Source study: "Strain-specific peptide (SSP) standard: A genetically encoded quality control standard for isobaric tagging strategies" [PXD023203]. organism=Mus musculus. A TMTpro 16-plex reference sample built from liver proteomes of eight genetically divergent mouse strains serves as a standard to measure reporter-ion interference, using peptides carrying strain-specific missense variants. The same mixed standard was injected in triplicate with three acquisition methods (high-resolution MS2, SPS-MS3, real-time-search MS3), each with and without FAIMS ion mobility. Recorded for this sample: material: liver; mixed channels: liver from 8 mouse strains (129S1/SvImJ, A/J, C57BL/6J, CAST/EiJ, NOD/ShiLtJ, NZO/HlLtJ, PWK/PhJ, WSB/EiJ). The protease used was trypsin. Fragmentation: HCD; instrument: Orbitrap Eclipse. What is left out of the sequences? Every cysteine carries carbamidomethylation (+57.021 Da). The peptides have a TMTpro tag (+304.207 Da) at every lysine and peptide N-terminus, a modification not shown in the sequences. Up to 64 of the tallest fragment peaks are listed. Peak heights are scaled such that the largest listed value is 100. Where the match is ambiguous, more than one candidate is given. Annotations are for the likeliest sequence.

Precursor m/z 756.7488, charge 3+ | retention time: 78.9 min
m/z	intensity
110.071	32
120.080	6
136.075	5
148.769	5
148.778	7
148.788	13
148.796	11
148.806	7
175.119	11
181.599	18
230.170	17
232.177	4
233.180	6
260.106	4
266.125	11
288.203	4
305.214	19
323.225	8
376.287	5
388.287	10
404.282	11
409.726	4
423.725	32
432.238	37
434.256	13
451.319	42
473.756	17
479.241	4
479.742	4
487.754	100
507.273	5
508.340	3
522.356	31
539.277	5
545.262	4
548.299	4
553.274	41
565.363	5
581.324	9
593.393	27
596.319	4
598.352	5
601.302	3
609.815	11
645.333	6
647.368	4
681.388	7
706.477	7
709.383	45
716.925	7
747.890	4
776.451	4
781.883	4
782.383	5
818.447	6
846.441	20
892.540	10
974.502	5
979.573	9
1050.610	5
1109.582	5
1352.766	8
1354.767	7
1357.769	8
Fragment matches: 451.319: y1 +K; 522.356: y2 +A; 593.393: y3 +A; 706.477: y4 +L; 892.540: y6 +GE; 979.573: y7 +S; 1050.610: y8 +A; 434.256: b1 +E; 581.324: b2 +F; 709.383: b3 +Q; 846.441: b4 +H; 423.725: b4²⁺; 974.502: b5 +Q; 487.754: b5²⁺; 553.274: b6²⁺ +M; 609.815: b7²⁺ +L; 645.333: b8²⁺ +A; 781.883: b11²⁺ +SGE; 479.241: b5-NH3²⁺; 601.302: b7-NH3²⁺; 681.388: a3; 818.447: a4; 260.106: internal QM; 266.125: internal QH; 110.071: Imm-H; 120.080: Imm-F; 305.214: whole tag; 479.742: b5-NH3²⁺+i; 782.383: b11²⁺+i
Assignment: EFQHQMLASGELAAK
Match confidence: 0.99
Not ruled out: nothing close
PTMs: only the fixed ones
Calculated monoisotopic mass: 2267.2229 Da
Precursor mass error: +0.7 ppm
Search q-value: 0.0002
Measured neutral mass: 2267.225 Da